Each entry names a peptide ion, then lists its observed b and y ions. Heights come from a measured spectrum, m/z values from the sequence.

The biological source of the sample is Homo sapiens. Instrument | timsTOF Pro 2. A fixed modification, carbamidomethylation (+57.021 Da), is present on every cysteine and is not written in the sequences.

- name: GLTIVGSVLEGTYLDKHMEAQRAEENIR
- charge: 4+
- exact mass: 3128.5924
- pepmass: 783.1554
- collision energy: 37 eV
n	m/z	Relative	Ion
1	272.1605	25	b3
2	385.2445	40	b4
3	402.2459	97	y3
4	444.2383	57	y7²⁺
5	484.3130	37	b5
6	541.3344	83	b6
7	628.3665	33	b7
8	673.8277	16	y11²⁺
9	742.3572	52	y12²⁺
10	806.4047	52	y13²⁺
11	840.5189	36	b9
12	1001.9918	100	y16²⁺
13	1081.0264	47	y18²⁺
14	1145.5477	42	y19²⁺
15	1251.6239	29	y21²⁺
16	1295.1399	40	y22²⁺
17	1421.7057	29	b26²⁺

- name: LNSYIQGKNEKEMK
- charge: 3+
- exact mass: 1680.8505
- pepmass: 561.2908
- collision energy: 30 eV
n	m/z	Relative	Ion
1	407.1959	68	y3
2	478.2296	100	b4
3	602.8214	52	y10²⁺
4	684.3530	64	y11²⁺
5	727.8690	35	y12²⁺
6	768.3798	74	b13²⁺
7	784.8905	61	y13²⁺
8	963.4928	70	y8
9	1091.5514	25	y9

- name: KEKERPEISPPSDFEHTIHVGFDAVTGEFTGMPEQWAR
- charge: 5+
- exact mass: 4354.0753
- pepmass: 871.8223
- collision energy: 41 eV
n	m/z	Relative	Ion
1	393.6983	52	y6²⁺
2	432.2354	27	y3
3	459.2185	6	y7²⁺
4	515.2824	42	b4
5	538.2531	56	y9²⁺
6	549.3011	43	b9²⁺
7	560.2939	17	y4
8	597.8275	36	b10²⁺
9	611.7873	42	y10²⁺
10	646.3539	12	b11²⁺
11	689.3365	38	y5
12	747.3834	34	b13²⁺
13	755.3432	58	y13²⁺
14	786.3893	100	y6
15	885.4388	37	b15²⁺
16	917.4298	32	y7
17	953.9683	30	b16²⁺
18	974.4512	65	y8
19	999.9543	5	y18²⁺
20	1010.5629	17	b8
21	1061.0342	36	b18²⁺
22	1075.4989	67	y9
23	1097.5950	26	b9
24	1129.5636	43	b19²⁺
25	1222.5674	25	y10
26	1408.6315	12	y12
27	1423.7090	24	b25²⁺
28	1509.6791	20	y13

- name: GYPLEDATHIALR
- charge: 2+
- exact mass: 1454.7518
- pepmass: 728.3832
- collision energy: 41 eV
n	m/z	Relative	Ion
1	318.1448	69	b3
2	560.2715	68	b5
3	609.3831	37	y5
4	710.4308	100	y6
5	781.4679	53	y7
6	896.4948	9	y8
7	984.4421	31	b9
8	1025.5375	86	y9
9	1138.6215	28	y10
10	1235.6743	41	y11

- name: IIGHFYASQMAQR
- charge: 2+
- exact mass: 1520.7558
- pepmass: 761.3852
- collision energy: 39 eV
n	m/z	Relative	Ion
1	421.2558	47	b4
2	505.2551	24	y4
3	568.3242	71	b5
4	633.3137	47	y5
5	720.3458	65	y6
6	731.3875	53	b6
7	791.3829	54	y7
8	802.4246	40	b7
9	889.4567	55	b8
10	954.4462	44	y8
11	1101.5146	100	y9
12	1148.5558	69	b10
13	1219.5929	48	b11
14	1238.5735	47	y10
15	1295.5950	41	y11
16	1347.6514	27	b12

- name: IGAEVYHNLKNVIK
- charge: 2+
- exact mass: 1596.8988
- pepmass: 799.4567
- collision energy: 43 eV
n	m/z	Relative	Ion
1	242.1499	22	b3
2	260.1969	30	y2
3	359.2653	100	y3
4	371.1925	43	b4
5	470.2609	7	b5
6	473.3082	33	y4
7	601.4032	61	y5
8	633.3243	32	b6
9	714.4872	24	y6
10	770.3832	26	b7
11	828.5302	28	y7
12	884.4261	22	b8
13	965.5891	48	y8
14	997.5101	33	b9
15	1125.6051	22	b10
16	1128.6523	38	y9
17	1227.7208	6	y10
18	1239.6481	23	b11
19	1338.7164	30	b12
20	1356.7634	3	y11
21	1451.8005	18	b13

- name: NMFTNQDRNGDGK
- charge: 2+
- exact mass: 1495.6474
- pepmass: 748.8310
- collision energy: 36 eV
n	m/z	Relative	Ion
1	376.1827	95	y4
2	393.1591	51	b3
3	494.2068	60	b4
4	646.3267	90	y6
5	761.3536	24	y7
6	889.4122	54	y8
7	1003.4551	38	y9
8	1007.4363	34	b8
9	1104.5028	100	y10
10	1251.5713	44	y11
11	1293.5277	57	b11
12	1350.5492	45	b12